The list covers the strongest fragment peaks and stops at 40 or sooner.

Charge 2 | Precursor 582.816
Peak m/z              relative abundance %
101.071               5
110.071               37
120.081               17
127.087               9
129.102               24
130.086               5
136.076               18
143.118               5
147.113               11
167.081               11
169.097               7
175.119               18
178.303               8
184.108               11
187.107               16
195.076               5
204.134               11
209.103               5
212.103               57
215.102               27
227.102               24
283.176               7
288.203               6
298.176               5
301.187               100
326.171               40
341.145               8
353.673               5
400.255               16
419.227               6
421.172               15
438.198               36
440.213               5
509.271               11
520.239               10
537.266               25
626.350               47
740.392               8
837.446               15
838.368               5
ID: VDIPNPEVPGK
Reliability: 0.99
Competing matches: none close
PTMs: none
Molecular formula: C52H85N13O17
Monoisotopic mass: 1163.6186 Da
Intensity explained: 58%
Bond coverage: 8 of 10
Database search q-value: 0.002
From protein: Lipocalin/cytosolic fatty-acid binding domain-containing protein (O3P69_005042, A0AAW0UB58)
Residues: 115-125
Measured neutral mass: 1163.617 Da
Assigned peaks:
301.187,y3
626.350,y6
326.171,internal DIP
438.198,internal PNPE
215.102,b2
537.266,internal PNPEV
129.102,y1-H2O
400.255,y4
187.107,a2
837.446,y8
204.134,y2
147.113,y1
341.145,internal NPE
740.392,y7
283.176,y3-H2O
419.227,y8²⁺
440.213,internal DIPN
130.086,y1-NH3

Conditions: Taxonomy: Scylla paramamosain. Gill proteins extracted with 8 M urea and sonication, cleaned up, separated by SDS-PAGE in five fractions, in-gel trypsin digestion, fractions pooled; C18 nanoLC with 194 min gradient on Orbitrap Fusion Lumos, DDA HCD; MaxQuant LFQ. Protease: trypsin. Fragmentation by HCD; spectra measured on Orbitrap Fusion Lumos.